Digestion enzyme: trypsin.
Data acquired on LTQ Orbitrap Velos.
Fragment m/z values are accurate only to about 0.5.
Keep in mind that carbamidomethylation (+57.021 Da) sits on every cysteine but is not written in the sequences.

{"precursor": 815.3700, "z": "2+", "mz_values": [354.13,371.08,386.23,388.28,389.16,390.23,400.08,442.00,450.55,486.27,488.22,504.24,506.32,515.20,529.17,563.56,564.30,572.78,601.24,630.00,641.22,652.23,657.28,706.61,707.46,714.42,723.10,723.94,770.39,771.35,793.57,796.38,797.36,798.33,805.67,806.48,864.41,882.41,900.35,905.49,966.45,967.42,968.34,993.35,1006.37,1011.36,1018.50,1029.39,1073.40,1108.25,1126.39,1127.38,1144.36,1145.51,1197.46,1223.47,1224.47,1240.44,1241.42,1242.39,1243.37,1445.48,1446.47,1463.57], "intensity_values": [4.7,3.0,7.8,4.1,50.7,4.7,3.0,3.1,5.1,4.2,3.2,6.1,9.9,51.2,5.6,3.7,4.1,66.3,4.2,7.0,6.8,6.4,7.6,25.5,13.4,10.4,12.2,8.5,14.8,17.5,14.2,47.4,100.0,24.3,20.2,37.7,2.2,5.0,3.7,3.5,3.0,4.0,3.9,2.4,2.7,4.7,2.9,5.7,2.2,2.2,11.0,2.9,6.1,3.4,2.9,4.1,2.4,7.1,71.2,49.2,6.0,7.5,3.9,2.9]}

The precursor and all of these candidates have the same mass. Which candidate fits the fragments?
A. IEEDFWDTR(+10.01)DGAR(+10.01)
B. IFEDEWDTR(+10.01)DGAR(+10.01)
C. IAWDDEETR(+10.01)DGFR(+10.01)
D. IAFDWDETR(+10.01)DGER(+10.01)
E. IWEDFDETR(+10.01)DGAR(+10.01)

C.

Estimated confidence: 0.99
Marked peaks: 1241.42 is b10, 572.78 is y9^2, 515.20 is y8^2, 389.16 is y3, 1242.39 is b10 iso1, 806.48 is prec-H2O^2, 771.35 is y6, 723.10 is y11^2 or b12^2, 1126.39 is b9, 714.42 is y11-H2O^2 or b12-H2O^2, 506.32 is y8-H2O^2, 386.23 is y6^2, 652.23 is y5-H2O, 504.24 is y4, 1144.36 is y9, 1029.39 is y8, 882.41 is y7-H2O, 354.13 is b3-NH3, 390.23 is y3 iso1, 1011.36 is y8-H2O, 601.24 is b5, 1223.47 is b10-H2O, 900.35 is y7, 1145.51 is y9 iso1